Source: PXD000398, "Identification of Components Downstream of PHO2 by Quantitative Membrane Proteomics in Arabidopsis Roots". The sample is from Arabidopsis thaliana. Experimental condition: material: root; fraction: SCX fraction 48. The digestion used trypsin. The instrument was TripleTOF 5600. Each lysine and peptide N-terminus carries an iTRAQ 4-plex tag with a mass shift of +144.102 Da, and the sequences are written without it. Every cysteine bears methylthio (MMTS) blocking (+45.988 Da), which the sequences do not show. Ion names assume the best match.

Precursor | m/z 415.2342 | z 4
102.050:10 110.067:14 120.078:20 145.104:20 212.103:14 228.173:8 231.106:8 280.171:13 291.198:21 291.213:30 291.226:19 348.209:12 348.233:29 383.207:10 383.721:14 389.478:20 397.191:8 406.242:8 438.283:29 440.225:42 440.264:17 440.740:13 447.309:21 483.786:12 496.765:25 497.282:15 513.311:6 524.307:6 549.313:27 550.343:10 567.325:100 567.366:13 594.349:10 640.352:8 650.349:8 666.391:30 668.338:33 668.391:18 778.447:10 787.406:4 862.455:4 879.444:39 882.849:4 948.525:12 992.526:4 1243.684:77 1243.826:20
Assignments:
y1: 291.213
y2: 438.283
y3: 567.325
y4: 666.391
b5: 668.338
b6^2: 383.207
b7: 879.444
b7^2: 440.225
b8: 992.526
b8^2: 496.765
y3-H2O: 549.313
a5: 640.352
internal PN: 212.103
Proposed peptides:
  HLSGEPNIVEFK - very high
Mods: only the fixed ones
Calculated mass: 1656.9079 Da
Measured neutral mass: 1656.908 Da